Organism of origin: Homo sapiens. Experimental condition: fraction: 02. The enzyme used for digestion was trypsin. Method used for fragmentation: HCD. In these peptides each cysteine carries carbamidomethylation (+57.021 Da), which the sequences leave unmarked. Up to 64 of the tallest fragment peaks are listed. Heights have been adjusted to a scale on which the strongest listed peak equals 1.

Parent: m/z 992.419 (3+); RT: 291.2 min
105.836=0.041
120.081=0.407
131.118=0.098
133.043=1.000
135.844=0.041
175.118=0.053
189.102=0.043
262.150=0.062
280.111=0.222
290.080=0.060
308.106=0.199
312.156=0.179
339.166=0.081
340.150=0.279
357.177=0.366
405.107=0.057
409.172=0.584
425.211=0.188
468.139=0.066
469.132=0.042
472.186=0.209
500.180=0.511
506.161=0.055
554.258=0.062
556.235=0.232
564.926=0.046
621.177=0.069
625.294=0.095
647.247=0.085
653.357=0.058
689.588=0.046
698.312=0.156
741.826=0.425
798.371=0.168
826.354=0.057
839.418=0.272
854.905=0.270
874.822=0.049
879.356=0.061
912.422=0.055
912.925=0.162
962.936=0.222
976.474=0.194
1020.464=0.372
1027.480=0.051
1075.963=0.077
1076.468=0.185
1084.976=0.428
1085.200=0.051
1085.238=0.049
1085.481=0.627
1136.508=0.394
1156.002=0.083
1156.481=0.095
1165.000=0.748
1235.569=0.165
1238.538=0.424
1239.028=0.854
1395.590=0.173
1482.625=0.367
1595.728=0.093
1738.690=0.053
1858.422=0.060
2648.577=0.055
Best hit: [-17.0265]-QDLCFCEDTDLLSCVCHTLAEYSR (99%)
Modifications: cyclisation to pyroglutamate on the N-terminus
Chemical formula: C123H187N33O45S4
Calculated monoisotopic mass: 2974.2242 Da
Explained intensity: 75%
Cleavages seen: 20 of 23
Source protein: Mucin-5AC (MUC5AC, P98088)
Protein's organism: Homo sapiens
Measured neutral mass: 2974.235 Da
Explained peaks: 175.118 -> y1, 262.150 -> y2, 425.211 -> y3, 554.258 -> y4, 625.294 -> y5, 839.418 -> y7, 976.474 -> y8, 1136.508 -> y9, 1235.569 -> y10, 1395.590 -> y11, 698.312 -> y11^2, 1482.625 -> y12, 741.826 -> y12^2, 1595.728 -> y13, 798.371 -> y13^2, 854.905 -> y14^2, 912.422 -> y15^2, 962.936 -> y16^2, 1020.464 -> y17^2, 1084.976 -> y18^2, 1165.000 -> y19^2, 1238.538 -> y20^2, 340.150 -> b3, 500.180 -> b4, 647.247 -> b5, 1075.963 -> y18-H2O^2, 1076.468 -> y18-NH3^2, 1156.002 -> y19-H2O^2, 1156.481 -> y19-NH3^2, 312.156 -> a3, 472.186 -> a4, 280.111 -> int(CF-CO), 290.080 -> int(CE), 308.106 -> int(CF), 405.107 -> int(CED), 468.139 -> int(CFC), 120.081 -> F immonium, 133.043 -> C(cam) immonium, 1085.481 -> y18^2 isotope